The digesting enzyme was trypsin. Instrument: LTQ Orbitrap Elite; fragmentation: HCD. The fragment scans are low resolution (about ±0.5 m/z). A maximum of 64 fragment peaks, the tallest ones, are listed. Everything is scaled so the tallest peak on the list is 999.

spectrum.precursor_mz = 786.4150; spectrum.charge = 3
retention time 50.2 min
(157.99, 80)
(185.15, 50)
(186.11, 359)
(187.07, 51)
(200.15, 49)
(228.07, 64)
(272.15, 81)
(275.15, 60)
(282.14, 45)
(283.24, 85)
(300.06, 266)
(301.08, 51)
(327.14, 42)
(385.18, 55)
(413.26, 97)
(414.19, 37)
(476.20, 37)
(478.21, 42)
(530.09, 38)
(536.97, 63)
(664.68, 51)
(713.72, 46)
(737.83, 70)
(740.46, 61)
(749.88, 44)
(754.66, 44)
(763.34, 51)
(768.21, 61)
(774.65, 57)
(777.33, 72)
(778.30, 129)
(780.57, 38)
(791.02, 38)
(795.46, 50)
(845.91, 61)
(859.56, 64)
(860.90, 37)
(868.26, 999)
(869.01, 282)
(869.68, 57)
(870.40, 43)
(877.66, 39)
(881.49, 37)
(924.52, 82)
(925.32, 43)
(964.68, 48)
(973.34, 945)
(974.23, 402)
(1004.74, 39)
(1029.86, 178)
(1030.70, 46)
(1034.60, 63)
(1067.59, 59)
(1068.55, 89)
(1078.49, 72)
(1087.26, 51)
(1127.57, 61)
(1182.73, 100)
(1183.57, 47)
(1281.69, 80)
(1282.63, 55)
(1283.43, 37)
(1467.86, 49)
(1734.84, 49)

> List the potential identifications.
NANLPLPGLSVVDGELTYNDKK 0.99

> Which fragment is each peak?
a_2	157.99
b_2	186.11
a_3	272.15
y_2	275.15
b_3-H2O	282.14
b_3-NH3	283.24
b_3	300.06
b_4	413.26
b_4 isotope	414.19
y_6	768.21
b_8	777.33
precursor-H2O+++	780.57
y_14++	791.02
b_16++	795.46
b_17++	845.91
y_16++	868.26
y_7	881.49
y_17++	924.52
y_18++	973.34
y_19++	1029.86
y_9	1067.59
y_10	1182.73
y_10 isotope	1183.57
y_11	1281.69
y_11 isotope	1282.63
y_13	1467.86
y_16	1734.84